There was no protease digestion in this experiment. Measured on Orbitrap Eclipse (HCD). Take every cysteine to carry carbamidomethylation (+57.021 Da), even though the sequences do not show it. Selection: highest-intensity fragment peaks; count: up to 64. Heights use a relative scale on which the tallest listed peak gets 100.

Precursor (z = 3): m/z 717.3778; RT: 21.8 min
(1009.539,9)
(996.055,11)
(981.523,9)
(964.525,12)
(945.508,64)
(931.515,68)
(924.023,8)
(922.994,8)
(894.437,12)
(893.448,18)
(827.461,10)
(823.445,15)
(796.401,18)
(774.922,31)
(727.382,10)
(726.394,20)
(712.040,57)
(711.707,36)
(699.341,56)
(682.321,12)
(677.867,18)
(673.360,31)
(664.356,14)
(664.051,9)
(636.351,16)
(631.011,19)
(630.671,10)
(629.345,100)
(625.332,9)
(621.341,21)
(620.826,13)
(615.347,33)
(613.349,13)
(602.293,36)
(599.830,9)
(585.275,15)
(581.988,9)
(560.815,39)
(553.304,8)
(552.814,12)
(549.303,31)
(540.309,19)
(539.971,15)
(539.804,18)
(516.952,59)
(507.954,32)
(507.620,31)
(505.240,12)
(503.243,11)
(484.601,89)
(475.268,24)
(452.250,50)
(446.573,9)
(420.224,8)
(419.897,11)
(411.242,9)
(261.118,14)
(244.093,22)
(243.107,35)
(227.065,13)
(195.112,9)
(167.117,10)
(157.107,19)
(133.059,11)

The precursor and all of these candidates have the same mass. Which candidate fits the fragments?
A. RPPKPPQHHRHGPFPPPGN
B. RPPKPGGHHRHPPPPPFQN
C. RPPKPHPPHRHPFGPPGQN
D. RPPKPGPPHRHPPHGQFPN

B. b and y ions matched: 2 for A, 17 for B, 4 for C and 5 for D.

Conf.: high
Ions assigned:
y1: 133.059
y2-H2O: 243.107
y2-NH3: 244.093
y2: 261.118
y4: 505.240
b10²⁺: 560.815
y5-NH3: 585.275
y5: 602.293
b11-NH3²⁺: 620.826
b11²⁺: 629.345
b12²⁺: 677.867
y6-NH3: 682.321
y6: 699.341
p-NH3³⁺: 711.707
p-NH3³⁺ 13C: 712.040
b13²⁺: 726.394
b14²⁺: 774.922
y7: 796.401
b15²⁺: 823.445
b8: 827.461
y8: 893.448
b17²⁺: 945.508
b9: 964.525
b18²⁺: 1009.539